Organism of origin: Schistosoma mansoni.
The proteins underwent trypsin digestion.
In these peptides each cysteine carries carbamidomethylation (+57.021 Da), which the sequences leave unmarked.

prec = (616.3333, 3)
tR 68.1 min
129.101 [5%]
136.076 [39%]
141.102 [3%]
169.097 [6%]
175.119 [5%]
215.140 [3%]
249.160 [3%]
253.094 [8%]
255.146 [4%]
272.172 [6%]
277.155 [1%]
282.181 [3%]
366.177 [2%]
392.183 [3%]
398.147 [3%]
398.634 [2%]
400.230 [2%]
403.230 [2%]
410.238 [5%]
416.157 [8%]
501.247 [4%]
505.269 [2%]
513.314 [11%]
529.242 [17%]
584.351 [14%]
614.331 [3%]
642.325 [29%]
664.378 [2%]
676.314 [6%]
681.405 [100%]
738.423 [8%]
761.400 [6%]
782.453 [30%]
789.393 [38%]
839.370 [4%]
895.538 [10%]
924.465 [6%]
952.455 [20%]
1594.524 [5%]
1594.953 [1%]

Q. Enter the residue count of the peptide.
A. A total of 15 residues.

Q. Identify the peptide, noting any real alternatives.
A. HDYLIFYITPAIQPR (99%)

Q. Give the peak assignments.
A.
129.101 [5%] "?"
136.076 [39%] "immonium Y"
141.102 [3%] "int. PA-CO"
169.097 [6%] "int. PA"
175.119 [5%] "y_1"
215.140 [3%] "int. IT"
249.160 [3%] "int. YL-CO"
253.094 [8%] "b_2"
255.146 [4%] "y_2-NH3"
272.172 [6%] "y_2"
277.155 [1%] "int. YL"
282.181 [3%] "int. PAI"
366.177 [2%] "?"
392.183 [3%] "int. DYL"
398.147 [3%] "b_3-H2O"
398.634 [2%] "?"
400.230 [2%] "y_3"
403.230 [2%] "?"
410.238 [5%] "int. PAIQ"
416.157 [8%] "b_3"
501.247 [4%] "a_4"
505.269 [2%] "int. DYLI"
513.314 [11%] "y_4"
529.242 [17%] "b_4"
584.351 [14%] "y_5"
614.331 [3%] "a_5"
642.325 [29%] "b_5"
664.378 [2%] "y_6-NH3"
676.314 [6%] "?"
681.405 [100%] "y_6"
738.423 [8%] "?"
761.400 [6%] "a_6"
782.453 [30%] "y_7"
789.393 [38%] "b_6"
839.370 [4%] "?"
895.538 [10%] "y_8"
924.465 [6%] "a_7"
952.455 [20%] "b_7"
1594.524 [5%] "?"
1594.953 [1%] "?"

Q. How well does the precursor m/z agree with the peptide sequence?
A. The calculated m/z comes out at 616.3332, for an error of +0.2 ppm.

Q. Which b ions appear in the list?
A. b2, b3, b4, b5, b6 and b7.